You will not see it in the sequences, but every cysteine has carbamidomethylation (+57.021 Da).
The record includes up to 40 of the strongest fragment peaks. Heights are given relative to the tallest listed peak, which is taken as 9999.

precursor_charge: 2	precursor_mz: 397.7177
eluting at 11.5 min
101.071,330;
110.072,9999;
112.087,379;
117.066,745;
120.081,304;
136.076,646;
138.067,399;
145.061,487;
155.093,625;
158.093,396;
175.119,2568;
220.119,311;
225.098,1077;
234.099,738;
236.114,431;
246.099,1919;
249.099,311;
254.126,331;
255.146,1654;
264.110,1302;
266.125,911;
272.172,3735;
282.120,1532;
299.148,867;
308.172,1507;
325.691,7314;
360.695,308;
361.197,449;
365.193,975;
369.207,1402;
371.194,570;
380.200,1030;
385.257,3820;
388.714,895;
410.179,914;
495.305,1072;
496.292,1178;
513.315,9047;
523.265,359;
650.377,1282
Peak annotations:
  175.119 y1
  272.172 y2
  385.257 y3
  513.315 y4
  650.377 y5
  325.691 y5^2
  369.207 y6^2
  145.061 b2
  282.120 b3
  410.179 b4
  523.265 b5
  158.093 y1-NH3
  255.146 y2-NH3
  495.305 y4-H2O
  496.292 y4-NH3
  360.695 y6-NH3^2
  264.110 b3-H2O
  117.066 a2
  254.126 a3
  388.714 precursor-H2O^2
  225.098 internal SH
  266.125 internal HQ
  101.071 imm. Q
  110.072 imm. H
  112.087 imm. R-NH3
Sequence: GSHQLPR (firm, 99%)
Mods: none; Formula: C33H55N13O10; Monoisotopic mass: 793.4195 Da; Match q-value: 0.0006; Protein match: BAG family molecular chaperone regulator 3 (BAG3, O95817); Neutral mass: 793.421 Da; Stretches of unproven order: none

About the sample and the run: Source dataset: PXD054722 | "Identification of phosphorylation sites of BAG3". Taxon: Homo sapiens. Recorded for this sample: strain: HEK293; material: cells; genotype: BAG3-FLAG + empty Myc vector; extract: anti-FLAG immunoprecipitate, BAG3 gel band, trypsin digest. Peptides were generated by digestion with trypsin. MS/MS on Q Exactive, fragmentation by HCD.